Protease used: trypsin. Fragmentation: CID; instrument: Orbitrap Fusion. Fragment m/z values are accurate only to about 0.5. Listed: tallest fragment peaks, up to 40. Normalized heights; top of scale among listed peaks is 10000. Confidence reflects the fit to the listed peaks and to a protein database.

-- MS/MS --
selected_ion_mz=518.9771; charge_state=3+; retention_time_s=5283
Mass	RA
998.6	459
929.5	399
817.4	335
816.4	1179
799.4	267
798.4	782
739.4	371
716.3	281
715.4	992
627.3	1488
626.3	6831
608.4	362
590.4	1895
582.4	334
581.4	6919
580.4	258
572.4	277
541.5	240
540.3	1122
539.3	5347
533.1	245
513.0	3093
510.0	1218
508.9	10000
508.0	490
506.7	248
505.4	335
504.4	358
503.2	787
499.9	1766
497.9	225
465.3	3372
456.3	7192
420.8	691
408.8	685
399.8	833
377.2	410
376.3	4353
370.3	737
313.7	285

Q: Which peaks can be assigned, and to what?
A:
- y1, 376.3
- y2, 539.3
- y3, 626.3
- y3^2+, 313.7
- y4, 739.4
- y4^2+, 370.3
- y5^2+, 420.8
- b5, 715.4
- b6, 816.4
- b6^2+, 408.8
- b7, 929.5
- b7^2+, 465.3
- b8^2+, 508.9
- b9^2+, 590.4
- y3-18, 608.4
- b6-18, 798.4
- b6-18^2+, 399.8
- b7-18^2+, 456.3
- b8-18, 998.6
- b8-18^2+, 499.9
- b9-18^2+, 581.4
- parent-18^3+, 513.0
- y1 iso1, 377.2
- y2 iso1, 540.3
- y3 iso1, 627.3
- b5 iso1, 716.3
- b6-18 iso1, 799.4
- b6 iso1, 817.4

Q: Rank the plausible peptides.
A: [TMT6plex]-LSEGVTISYK[TMT6plex] [0.99]

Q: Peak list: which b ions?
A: b5, b6, b7, b8 and b9.